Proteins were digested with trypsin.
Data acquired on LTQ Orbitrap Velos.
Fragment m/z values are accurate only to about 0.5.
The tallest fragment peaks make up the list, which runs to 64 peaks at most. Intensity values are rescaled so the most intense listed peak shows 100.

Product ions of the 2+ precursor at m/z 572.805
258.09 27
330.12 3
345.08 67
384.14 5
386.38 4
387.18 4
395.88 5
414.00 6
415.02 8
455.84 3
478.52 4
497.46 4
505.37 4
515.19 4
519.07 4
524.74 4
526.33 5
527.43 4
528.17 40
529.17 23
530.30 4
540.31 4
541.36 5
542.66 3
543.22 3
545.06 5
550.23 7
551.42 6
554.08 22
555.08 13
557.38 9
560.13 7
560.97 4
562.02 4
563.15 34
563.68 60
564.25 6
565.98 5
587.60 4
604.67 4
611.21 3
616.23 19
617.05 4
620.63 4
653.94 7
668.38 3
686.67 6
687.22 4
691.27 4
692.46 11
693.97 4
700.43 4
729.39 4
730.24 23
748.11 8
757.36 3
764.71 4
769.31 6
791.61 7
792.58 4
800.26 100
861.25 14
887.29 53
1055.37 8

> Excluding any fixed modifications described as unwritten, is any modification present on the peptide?
No, none.

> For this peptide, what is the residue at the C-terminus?
A (alanine).

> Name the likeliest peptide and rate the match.
AVLMGGSALSPAA
Chance of being right: 0.99

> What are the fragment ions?
800.26 b9, 345.08 y4, 563.68 prec-H2O^2, 887.29 b10, 258.09 y3, 730.24 y9, 529.17 y6 or b6, 616.23 y7 or b7, 861.25 y10, 1055.37 b12, 415.02 b4, 687.22 b8, 387.18 a4

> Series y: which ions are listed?
y3, y4, y9 and y10.